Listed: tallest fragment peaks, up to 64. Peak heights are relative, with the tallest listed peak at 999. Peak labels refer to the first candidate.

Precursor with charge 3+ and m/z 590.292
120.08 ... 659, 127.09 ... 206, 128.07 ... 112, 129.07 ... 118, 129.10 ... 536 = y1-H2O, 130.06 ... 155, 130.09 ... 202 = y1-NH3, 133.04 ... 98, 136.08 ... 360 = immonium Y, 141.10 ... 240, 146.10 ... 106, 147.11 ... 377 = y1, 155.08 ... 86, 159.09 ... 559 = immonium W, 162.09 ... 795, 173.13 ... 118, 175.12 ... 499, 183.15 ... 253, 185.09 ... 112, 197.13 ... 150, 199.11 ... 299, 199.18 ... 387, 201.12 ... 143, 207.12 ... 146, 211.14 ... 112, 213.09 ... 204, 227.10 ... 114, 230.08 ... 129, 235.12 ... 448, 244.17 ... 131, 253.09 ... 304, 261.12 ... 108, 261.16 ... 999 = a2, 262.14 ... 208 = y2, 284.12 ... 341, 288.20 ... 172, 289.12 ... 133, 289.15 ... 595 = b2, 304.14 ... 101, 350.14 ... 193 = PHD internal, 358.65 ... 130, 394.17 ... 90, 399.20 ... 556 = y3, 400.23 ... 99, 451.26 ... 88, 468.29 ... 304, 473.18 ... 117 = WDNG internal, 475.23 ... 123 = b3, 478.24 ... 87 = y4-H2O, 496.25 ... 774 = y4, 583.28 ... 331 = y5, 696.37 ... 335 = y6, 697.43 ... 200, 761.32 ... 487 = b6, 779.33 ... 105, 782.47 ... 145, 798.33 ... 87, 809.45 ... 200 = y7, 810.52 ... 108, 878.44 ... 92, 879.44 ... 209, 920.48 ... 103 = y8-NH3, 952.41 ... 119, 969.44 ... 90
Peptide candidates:
* (+26)-VYWDNGAQIISPHDK - probable, 90%
Calculated monoisotopic mass: 1767.8580 Da | Backbone bonds with an ion: 10 of 14 | Protein: Phosphopentomutase (PGM2, Q96G03) | Position in protein: 176-190 | Protein's organism: Homo sapiens | Measured neutral mass: 1767.854 Da

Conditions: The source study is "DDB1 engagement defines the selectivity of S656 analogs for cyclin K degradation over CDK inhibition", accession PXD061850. Sample origin: Homo sapiens. The digestion used trypsin. Acquisition: HCD on Q Exactive HF.